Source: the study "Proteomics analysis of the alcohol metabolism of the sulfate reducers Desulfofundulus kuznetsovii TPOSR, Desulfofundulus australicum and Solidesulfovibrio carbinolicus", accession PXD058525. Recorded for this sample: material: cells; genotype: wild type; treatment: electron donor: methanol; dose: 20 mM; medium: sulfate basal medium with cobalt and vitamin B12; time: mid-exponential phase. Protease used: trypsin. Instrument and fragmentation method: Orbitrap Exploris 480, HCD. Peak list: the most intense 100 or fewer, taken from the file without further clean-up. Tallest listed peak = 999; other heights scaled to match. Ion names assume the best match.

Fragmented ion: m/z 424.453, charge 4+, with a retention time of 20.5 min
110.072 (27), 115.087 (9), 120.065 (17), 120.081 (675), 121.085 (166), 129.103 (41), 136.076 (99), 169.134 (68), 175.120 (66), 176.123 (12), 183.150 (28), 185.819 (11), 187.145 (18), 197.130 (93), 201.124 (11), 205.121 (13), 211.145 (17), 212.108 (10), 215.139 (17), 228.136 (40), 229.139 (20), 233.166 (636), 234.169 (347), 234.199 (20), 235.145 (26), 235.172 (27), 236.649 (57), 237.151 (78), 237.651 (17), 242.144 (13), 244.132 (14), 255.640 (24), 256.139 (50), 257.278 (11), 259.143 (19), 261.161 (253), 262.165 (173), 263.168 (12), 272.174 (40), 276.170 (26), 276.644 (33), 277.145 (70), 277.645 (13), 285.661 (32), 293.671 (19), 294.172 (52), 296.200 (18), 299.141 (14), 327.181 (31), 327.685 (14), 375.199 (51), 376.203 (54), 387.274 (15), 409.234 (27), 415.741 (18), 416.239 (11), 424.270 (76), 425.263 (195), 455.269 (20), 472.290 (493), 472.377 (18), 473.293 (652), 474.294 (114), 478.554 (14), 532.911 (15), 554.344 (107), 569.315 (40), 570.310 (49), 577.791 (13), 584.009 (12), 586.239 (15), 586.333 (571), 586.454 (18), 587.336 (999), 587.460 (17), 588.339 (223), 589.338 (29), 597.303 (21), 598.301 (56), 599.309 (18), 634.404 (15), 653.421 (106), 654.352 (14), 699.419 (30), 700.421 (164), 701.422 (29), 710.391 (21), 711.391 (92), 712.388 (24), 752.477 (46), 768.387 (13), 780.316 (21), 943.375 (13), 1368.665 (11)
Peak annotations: 110.072 immonium H | 120.081 immonium F | 121.085 immonium F 13C | 136.076 immonium Y | 175.120 y1 | 176.123 y1 13C | 205.121 y3++ | 235.145 a2 | 272.174 y2 | 327.181 y5++ | 327.685 y5++ 13C | 409.234 y3 | 577.791 y9++ | 768.387 y6
Proposed sequence: VYYDKEEDPFHPR
Certainty: firm, 99%
Explained intensity: 15%